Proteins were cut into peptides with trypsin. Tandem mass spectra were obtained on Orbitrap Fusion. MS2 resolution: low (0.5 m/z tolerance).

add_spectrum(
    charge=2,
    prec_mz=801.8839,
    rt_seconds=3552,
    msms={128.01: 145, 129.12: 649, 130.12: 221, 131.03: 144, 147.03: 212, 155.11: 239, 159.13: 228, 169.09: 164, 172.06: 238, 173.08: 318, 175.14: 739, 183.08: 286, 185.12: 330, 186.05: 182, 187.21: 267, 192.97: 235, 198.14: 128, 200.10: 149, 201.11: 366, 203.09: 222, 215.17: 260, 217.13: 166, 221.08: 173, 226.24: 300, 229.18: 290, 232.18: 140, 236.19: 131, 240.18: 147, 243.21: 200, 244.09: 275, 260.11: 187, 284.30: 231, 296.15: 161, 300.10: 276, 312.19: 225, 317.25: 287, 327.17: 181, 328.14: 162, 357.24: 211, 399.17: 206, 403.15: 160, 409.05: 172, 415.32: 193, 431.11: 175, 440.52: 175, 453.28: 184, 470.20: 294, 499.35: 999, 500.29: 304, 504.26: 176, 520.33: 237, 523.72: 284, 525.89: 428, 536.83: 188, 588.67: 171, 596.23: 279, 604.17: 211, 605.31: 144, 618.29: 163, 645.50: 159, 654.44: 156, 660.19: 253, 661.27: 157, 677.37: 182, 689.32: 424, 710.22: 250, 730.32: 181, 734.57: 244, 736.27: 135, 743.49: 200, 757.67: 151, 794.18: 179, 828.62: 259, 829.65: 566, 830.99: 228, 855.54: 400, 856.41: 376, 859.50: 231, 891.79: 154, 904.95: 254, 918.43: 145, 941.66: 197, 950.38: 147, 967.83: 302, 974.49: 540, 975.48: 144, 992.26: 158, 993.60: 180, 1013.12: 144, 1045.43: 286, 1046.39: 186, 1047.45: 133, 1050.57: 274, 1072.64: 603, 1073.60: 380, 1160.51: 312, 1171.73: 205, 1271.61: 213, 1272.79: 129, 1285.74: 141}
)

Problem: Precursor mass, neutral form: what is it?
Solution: The value is 1601.753 Da, the product of (m/z − 1.00728) and 2.

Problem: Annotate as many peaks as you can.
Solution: 175.14 = y1+ +R, 317.25 = y3+ +AA, 618.29 = y6+ +EGD, 689.32 = y7+ +A, 974.49 = y10+ +GDL, 1045.43 = y11+ +A, 1160.51 = y12+ +D, 645.50 = y13++ +E, 201.11 = b2+ +VT, 183.08 = b2-H2O+, 296.15 = b3-H2O+, 173.08 = a2+, 975.48 = y10+ isotope, 1046.39 = y11+ isotope

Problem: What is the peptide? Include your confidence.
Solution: VTLEDAGDLAEGDAAR
Conf.: 99%

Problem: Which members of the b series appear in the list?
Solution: b2.

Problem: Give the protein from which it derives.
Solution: Pirin-like protein (MSMEI_0208, I7G2N8), residues 193 to 208.